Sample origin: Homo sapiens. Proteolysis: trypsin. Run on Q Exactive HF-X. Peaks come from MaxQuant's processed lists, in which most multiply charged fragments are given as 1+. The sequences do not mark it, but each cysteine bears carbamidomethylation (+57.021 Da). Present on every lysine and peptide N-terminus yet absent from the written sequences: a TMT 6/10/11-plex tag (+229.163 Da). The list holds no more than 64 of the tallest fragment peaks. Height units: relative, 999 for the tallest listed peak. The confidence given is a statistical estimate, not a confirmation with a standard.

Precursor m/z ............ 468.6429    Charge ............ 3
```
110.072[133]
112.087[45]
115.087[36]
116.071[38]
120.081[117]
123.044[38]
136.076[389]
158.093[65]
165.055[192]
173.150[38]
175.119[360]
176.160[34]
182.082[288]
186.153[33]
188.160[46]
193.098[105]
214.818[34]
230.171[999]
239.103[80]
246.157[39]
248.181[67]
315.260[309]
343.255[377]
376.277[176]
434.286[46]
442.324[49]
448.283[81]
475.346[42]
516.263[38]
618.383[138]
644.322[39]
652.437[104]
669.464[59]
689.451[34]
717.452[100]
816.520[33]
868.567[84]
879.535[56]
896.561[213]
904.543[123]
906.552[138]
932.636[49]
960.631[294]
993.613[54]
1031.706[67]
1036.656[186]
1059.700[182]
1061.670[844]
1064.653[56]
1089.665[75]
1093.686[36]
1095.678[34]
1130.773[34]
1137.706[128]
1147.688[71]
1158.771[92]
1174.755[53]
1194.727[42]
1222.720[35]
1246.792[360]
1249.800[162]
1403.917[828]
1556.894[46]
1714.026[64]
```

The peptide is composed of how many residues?
A total of 8 residues.

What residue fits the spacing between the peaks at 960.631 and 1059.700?
Gap of 99.069 observed, consistent with residue mass 99.068 for valine (V).

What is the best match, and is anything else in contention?
IPYKVVAR
How sure: 0.98

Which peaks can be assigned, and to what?
175.12  y1
246.16  y2
1061.67  y7
343.26  b1
960.63  b4
1059.70  b5
1158.77  b6
158.09  y1-17
315.26  a1
932.64  a4
1031.71  a5
1130.77  a6
1403.92  precursor
618.38  internal PYK
717.45  internal PYKV
816.52  internal PYKVV
112.09  imm(R-17)
136.08  imm(Y)
230.17  intact tag

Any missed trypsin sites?
1, namely after K4.

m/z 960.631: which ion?
Identity of m/z 960.631: b4 - the first 4 residues (IPYK), charge 1+.